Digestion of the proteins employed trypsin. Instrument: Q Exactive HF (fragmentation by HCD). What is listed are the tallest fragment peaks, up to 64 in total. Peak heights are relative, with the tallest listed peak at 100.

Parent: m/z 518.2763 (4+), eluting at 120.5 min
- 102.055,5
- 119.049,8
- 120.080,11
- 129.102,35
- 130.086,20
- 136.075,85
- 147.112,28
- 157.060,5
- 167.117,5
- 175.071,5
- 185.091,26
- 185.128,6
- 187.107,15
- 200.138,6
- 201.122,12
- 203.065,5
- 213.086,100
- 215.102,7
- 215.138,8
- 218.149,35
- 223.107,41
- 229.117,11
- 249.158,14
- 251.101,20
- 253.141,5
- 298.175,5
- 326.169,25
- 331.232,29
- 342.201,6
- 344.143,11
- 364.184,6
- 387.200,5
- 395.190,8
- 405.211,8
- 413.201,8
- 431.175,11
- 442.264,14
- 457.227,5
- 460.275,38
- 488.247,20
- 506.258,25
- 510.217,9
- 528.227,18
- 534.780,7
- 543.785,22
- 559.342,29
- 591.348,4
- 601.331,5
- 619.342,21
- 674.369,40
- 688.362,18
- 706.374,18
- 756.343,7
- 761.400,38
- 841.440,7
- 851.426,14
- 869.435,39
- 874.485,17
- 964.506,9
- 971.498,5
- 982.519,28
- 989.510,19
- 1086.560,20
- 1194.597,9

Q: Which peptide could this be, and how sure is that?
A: {"KFETLSYLPDLTDSELAK": "probable"}

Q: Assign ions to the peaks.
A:
147.112 y1
218.149 y2
331.232 y3
460.275 y4
405.211 b3
506.258 b4
619.342 b5
706.374 b6
869.435 b7
982.519 b8
1194.597 b10
129.102 y1-H2O
130.086 y1-NH3
200.138 y2-H2O
201.122 y2-NH3
442.264 y4-H2O
387.200 b3-H2O
488.247 b4-H2O
601.331 b5-H2O
688.362 b6-H2O
851.426 b7-H2O
964.506 b8-H2O
591.348 a5
841.440 a7
175.071 int(DS-CO)
185.091 int(PD-CO)
185.128 int(LA)
203.065 int(DS)
213.086 int(PD)
215.138 int(TL)
223.107 int(SY-CO)
229.117 int(DL)
251.101 int(SY)
326.169 int(LPD)
364.184 int(LSY)
102.055 immonium E
120.080 immonium F
136.075 immonium Y

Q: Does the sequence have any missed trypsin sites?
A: n = 1; after K1.